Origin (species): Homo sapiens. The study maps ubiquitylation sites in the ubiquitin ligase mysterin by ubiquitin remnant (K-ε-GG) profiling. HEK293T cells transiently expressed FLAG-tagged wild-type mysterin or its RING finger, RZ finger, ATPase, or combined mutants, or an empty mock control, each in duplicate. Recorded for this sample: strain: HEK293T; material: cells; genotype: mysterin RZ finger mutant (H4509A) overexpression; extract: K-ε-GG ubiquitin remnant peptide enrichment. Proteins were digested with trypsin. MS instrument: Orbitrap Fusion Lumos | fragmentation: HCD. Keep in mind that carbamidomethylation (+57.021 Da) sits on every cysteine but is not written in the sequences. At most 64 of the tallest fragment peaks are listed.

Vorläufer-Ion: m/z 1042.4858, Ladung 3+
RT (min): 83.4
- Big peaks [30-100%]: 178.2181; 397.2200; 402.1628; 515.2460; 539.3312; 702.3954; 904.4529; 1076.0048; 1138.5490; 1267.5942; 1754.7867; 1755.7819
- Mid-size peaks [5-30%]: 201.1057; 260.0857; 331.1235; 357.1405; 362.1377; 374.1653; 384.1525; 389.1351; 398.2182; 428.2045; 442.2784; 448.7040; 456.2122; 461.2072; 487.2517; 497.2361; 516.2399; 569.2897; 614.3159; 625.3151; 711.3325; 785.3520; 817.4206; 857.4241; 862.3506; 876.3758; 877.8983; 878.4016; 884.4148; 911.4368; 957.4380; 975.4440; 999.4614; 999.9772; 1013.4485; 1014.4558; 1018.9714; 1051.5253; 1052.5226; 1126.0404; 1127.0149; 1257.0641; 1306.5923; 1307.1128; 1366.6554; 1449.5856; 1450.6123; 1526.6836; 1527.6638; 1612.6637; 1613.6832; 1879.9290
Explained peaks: 260.0857 = b3 | 331.1235 = b4 | 362.1377 = int. VDM[Oxidation] | 374.1653 = a5 | 384.1525 = b5-H2O | 397.2200 = int. PGK[GG] | 402.1628 = b5 | 442.2784 = y4 | 461.2072 = int. VDM[Oxidation]V | 487.2517 = a6 | 497.2361 = b6-H2O | 515.2460 = b6 | 539.3312 = y5 | 614.3159 = b7 | 625.3151 = int. PGK[GG]PM | 702.3954 = y6 | 711.3325 = b8-H2O | 817.4206 = y7 | 876.3758 = b9 | 877.8983 = y15(2+) | 878.4016 = y15(2+) 13C | 904.4529 = y8 | 957.4380 = b10-H2O | 975.4440 = b10 | 1018.9714 = y17-NH3(2+) | 1051.5253 = y9 | 1052.5226 = y9 13C | 1076.0048 = y18(2+) | 1138.5490 = y10 | 1267.5942 = y11 | 1366.6554 = y12 | 1526.6836 = y13 | 1754.7867 = y15 | 1755.7819 = y15 13C
Possible identities:
1. SGDAAIVDM[Oxidation]VPGK[GG]PMCVESFSDYPPLGR (99%)
Formula: C134H209N35O45S3 | Explained intensity: 74% | Backbone bonds with an ion: 18 of 27 | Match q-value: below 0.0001 | Neutral mass: 3124.436 Da